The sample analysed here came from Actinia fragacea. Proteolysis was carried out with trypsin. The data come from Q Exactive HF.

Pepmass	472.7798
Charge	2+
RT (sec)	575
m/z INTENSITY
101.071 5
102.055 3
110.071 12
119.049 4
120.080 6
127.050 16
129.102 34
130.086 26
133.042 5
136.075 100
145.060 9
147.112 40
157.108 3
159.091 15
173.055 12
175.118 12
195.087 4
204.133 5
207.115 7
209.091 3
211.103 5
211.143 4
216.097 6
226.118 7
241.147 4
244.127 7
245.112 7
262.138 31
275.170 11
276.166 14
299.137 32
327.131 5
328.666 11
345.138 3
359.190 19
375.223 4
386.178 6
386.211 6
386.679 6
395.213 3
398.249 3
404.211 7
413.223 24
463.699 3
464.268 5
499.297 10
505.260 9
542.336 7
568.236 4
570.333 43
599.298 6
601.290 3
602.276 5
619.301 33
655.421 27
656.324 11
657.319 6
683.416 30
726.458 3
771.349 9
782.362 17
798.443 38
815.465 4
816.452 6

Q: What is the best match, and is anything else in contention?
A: RIQTAIDK [almost certain]

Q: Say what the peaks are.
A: y1 = 147.112, y2 = 262.138, y3 = 375.223, b3 = 398.249, b4 = 499.297, b5 = 570.333, b6 = 683.416, b7 = 798.443, y1-H2O = 129.102, y1-NH3 = 130.086, y2-H2O = 244.127, y2-NH3 = 245.112, y7-NH3++ = 386.211, b4-H2O++ = 241.147, a5 = 542.336, a6 = 655.421, prec-NH3++ = 464.268, immonium Q = 101.071

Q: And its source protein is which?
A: Enolase (LOC116297526, A0A6P8I1G4, Actinia tenebrosa), residues 374 to 381.

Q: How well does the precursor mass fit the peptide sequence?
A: Theory gives m/z 472.7798; the error is then 0.0 ppm.

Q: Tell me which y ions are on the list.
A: y1, y2 and y3.

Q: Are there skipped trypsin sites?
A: Count: 1. Location: after R1.